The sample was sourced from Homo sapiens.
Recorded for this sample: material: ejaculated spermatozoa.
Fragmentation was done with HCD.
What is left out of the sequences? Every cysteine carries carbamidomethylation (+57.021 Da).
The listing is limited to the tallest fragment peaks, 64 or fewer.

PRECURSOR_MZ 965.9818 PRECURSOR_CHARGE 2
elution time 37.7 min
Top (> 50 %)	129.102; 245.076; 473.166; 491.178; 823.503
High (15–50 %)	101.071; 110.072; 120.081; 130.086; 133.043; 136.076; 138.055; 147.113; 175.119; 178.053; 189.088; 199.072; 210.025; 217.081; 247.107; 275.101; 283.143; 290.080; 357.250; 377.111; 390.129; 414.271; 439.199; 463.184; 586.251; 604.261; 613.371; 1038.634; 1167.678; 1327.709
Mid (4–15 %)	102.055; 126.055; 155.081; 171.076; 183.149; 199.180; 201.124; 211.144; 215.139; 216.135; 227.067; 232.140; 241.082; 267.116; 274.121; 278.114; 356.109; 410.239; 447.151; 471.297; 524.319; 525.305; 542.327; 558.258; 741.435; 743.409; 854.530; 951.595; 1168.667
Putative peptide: (pyro)-QYDTLCESKPLAQGPLK
Confidence: firm
Chemical formula: C85H135N21O28S; Calculated monoisotopic mass: 1929.9506 Da; Error: -0.8 ppm; Bonds covered: 13 of 16; Source protein: Cytosolic 5'-nucleotidase 1B (NT5C1B, Q96P26); Location: 491-507; Order taken from the database: Q1-Y2, P10-L11, P15-L16
Marked peaks:
* 101.071 = imm Q
* 102.055 = imm E
* 129.102 = y1-18
* 130.086 = y1-17
* 133.043 = imm C(cam)
* 136.076 = imm Y
* 147.113 = y1
* 155.081 = int. GP
* 183.149 = int. PL-28
* 189.088 = int. DT-28
* 199.072 = int. DT-18
* 211.144 = int. PL
* 215.139 = int. TL
* 216.135 = int. SK
* 217.081 = int. DT
* 247.107 = a2
* 274.121 = int. LC
* 275.101 = b2
* 283.143 = int. QGP
* 290.080 = int. CE
* 357.250 = y3
* 377.111 = int. CES
* 390.129 = b3
* 410.239 = int. PLAQ
* 414.271 = y4
* 463.184 = a4
* 473.166 = b4-18
* 491.178 = b4
* 525.305 = y5-17
* 542.327 = y5
* 586.251 = b5-18
* 604.261 = b5
* 613.371 = y6
* 823.503 = y8
* 951.595 = y9
* 1038.634 = y10
* 1167.678 = y11
* 1327.709 = y12